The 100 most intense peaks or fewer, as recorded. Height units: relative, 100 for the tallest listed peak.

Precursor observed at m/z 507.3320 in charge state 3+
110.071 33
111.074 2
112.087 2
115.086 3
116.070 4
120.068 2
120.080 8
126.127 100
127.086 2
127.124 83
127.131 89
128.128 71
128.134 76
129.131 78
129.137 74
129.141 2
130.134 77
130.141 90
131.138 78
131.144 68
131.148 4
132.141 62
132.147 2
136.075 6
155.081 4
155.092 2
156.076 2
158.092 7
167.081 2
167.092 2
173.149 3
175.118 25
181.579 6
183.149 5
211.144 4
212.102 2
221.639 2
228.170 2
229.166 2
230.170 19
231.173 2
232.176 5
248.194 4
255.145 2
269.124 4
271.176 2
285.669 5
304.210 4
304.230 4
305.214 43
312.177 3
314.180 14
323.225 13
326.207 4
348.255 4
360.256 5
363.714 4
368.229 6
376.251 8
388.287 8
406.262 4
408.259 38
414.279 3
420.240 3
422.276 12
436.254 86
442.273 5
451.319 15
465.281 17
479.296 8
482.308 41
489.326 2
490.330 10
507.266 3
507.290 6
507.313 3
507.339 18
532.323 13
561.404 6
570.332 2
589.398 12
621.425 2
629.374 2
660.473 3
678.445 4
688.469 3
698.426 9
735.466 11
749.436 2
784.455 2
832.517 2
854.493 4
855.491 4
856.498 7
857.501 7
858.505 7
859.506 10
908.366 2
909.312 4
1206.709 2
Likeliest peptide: K(tmtpro)GVVPGGGLK(tmtpro)
Probability: 0.85
Competing matches: something unlisted [0.15]
Bond coverage: 7 of 9
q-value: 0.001
Precursor neutral mass: 1518.974 Da
Order not shown by the fragments: K1-G2, G8-L9
Fragment annotation: [(126.127, "reporter"), (127.124, "reporter"), (127.131, "reporter"), (128.128, "reporter"), (128.134, "reporter"), (129.131, "reporter"), (129.137, "reporter"), (129.141, "reporter"), (130.134, "reporter"), (130.141, "reporter"), (131.138, "reporter"), (131.144, "reporter"), (131.148, "reporter"), (132.141, "reporter"), (132.147, "reporter"), (305.214, "intact tag"), (451.319, "y1"), (490.330, "b2"), (561.404, "a3"), (589.398, "b3"), (621.425, "y3"), (660.473, "a4"), (678.445, "y4"), (688.469, "b4"), (735.466, "y5"), (832.517, "y6")]

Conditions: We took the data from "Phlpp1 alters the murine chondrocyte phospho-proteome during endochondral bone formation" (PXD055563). Species sampled: Mus musculus. Sample details: material: chondrocytes; extract: total protein (unenriched); fraction: 01. The protease used was trypsin. Data acquired on Orbitrap Fusion Lumos.